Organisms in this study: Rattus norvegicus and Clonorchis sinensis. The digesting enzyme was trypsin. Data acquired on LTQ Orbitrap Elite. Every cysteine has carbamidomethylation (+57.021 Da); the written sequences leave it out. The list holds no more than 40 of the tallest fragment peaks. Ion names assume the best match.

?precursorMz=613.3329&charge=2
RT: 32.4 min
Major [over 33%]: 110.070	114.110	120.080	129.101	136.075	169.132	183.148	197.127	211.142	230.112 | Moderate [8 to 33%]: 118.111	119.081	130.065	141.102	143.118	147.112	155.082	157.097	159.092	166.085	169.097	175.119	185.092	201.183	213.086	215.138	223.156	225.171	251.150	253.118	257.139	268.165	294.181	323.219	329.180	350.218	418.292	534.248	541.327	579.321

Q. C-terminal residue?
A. F, phenylalanine.

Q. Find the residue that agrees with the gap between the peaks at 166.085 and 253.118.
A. Taking the difference yields 87.033, in agreement with serine (S), residue mass 87.032.

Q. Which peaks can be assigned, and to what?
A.
mz,ion
166.09,y1 +F
253.12,y2 +S
534.25,y5 +PPS
230.11,b2 +TQ
329.18,b3 +V
579.32,b5 +IH
213.09,b2-NH3
350.22,int VIH
110.07,immonium H
120.08,immonium F

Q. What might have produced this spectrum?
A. TQVIHIPPSSF 0.99

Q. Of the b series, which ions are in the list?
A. b2, b3 and b5.

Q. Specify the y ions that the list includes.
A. y1, y2 and y5.